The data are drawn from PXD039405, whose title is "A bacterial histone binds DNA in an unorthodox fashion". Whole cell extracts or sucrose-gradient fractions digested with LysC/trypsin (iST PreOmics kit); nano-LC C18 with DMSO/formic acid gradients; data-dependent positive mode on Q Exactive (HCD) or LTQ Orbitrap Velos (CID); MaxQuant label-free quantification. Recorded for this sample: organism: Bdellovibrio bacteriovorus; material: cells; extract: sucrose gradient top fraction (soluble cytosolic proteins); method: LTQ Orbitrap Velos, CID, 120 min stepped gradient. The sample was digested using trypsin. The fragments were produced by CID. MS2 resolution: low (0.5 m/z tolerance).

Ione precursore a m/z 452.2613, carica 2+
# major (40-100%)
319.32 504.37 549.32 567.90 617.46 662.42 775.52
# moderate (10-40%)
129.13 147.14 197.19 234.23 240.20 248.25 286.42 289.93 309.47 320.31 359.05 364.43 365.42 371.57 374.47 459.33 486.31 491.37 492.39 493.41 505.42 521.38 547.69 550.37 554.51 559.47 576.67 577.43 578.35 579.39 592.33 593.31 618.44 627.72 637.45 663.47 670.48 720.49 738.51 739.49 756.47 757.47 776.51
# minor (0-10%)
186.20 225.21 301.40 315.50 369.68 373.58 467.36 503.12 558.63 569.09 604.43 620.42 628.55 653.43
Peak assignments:
147.14 y1
234.23 y2
549.32 y5
662.42 y6
775.52 y7
670.48 b6
129.13 y1-H2O
225.21 b2-NH3
653.43 b6-NH3
550.37 y5 isotope
663.47 y6 isotope
776.51 y7 isotope
Match: KIIGEESK - 99%
PTMs: none
Molecular formula: C39H70N10O14
Monoisotopic mass: 902.5073 Da
Precursor mass error: +0.8 ppm
Bonds covered: 5 of 7
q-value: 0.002
Observed mass: 902.508 Da
Stretches of unproven order: G4-E6